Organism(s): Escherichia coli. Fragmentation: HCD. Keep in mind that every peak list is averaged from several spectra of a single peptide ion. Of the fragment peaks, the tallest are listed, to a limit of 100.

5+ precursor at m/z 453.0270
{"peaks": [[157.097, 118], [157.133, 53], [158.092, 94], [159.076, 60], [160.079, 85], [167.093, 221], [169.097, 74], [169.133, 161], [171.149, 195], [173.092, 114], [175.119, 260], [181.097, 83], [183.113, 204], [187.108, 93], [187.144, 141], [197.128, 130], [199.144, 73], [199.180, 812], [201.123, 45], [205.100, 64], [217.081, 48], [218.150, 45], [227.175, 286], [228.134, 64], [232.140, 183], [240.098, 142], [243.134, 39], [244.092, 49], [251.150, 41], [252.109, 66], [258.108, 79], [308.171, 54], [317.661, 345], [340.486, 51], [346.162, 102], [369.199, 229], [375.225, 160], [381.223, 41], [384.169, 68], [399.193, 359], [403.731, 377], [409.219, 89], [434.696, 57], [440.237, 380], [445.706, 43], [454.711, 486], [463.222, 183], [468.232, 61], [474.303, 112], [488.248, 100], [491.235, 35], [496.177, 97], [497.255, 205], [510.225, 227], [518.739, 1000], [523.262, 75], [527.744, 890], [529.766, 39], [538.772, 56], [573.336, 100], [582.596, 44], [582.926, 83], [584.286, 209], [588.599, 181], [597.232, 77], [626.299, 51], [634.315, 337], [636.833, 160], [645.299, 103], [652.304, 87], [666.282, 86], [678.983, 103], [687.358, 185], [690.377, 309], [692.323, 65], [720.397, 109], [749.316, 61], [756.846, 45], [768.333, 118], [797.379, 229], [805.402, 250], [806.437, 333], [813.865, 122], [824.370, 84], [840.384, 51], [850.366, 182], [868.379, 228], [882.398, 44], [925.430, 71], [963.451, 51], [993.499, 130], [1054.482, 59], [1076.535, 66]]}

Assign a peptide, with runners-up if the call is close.
LLTGIHNEDTIEQYH(cam)AHGR (secure)

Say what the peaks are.
158.092: y1-NH3, 159.076: TG internal, 175.119: y1, 199.180: a2, 217.081: DT internal, 227.175: b2, 232.140: y2, 240.098: EQ-H2O internal, 243.134: IE internal, 244.092: NE internal, 251.150: IH internal, 252.109: HN internal, 258.108: EQ internal, 308.171: GIH internal, 317.661: y5++, 369.199: y3, 399.193: y6++, 409.219: TGIH internal, 440.237: y4, 454.711: y7-NH3++, 463.222: y7++, 488.248: b9-H2O++, 496.177: HNED internal, 497.255: b9++, 518.739: y8-H2O++, 527.744: y8++, 538.772: b10-H2O++, 584.286: y9++, 588.599: y14+++, 626.299: y15+++, 634.315: y5, 645.299: y16+++, 678.983: y17+++, 692.323: y11++, 756.846: y12++, 797.379: y6, 805.402: b14-H2O++, 813.865: y13++, 882.398: y14++, 925.430: y7, 993.499: b9, 1054.482: y8, 1076.535: b10-H2O

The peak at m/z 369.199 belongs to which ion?
m/z 369.199 is due to y3, that is, the last 3 residues (HGR), charge 1+.

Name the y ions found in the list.
y1, y2, y3, y4, y5, y6, y7, y8, y9, y11, y12, y13, y14, y15, y16 and y17.

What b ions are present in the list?
b2 and b9.

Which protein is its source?
Argininosuccinate synthase (argG, P0A6E4), residues 307 to 325.